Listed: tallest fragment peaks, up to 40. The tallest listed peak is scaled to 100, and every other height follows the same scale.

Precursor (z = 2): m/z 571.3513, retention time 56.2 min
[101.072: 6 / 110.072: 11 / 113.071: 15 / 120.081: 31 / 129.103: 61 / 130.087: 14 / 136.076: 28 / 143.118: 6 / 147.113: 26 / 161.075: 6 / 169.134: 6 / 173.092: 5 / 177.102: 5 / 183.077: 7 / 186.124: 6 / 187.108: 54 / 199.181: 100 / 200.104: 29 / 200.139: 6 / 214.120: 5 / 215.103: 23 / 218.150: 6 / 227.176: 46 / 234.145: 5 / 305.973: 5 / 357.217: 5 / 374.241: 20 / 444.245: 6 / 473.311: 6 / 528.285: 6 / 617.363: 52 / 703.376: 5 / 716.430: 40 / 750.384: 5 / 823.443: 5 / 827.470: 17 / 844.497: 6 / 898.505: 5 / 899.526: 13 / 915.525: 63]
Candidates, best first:
* LIAQVGSVNLK | 99%
Formula: C51H92N14O15; Theoretical neutral mass: 1140.6867 Da; Cleavages seen: 7 of 10; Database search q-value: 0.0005; Source protein: N-acetylneuraminate lyase (nanA, Q185B3); Protein positions: 78-88; Protein's organism: Clostridioides difficile; Neutral mass: 1140.688 Da
Marked peaks:
ion	m/z
a2	199.181
y9	915.525
y1-H2O	129.103
internal SV	187.108
y6	617.363
b2	227.176
y7	716.430
internal AQ	200.104
y1	147.113
y3	374.241
y8-NH3	827.470
y1-NH3	130.087
internal VN-CO	186.124
y4	473.311
y8	844.497
imm Q	101.072
internal VN	214.120
y9-NH3	898.505
y3-NH3	357.217

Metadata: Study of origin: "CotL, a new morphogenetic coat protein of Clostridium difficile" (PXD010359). The specimen is from Clostridioides difficile 630. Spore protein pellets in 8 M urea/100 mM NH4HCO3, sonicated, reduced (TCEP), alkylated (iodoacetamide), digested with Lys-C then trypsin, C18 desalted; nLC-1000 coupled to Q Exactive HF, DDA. Experimental condition: strain: 630; material: spores; extract: total spore proteins, urea 8 M. The peptides come from proteins digested with trypsin. Which instrument and fragmentation? Q Exactive HF and HCD.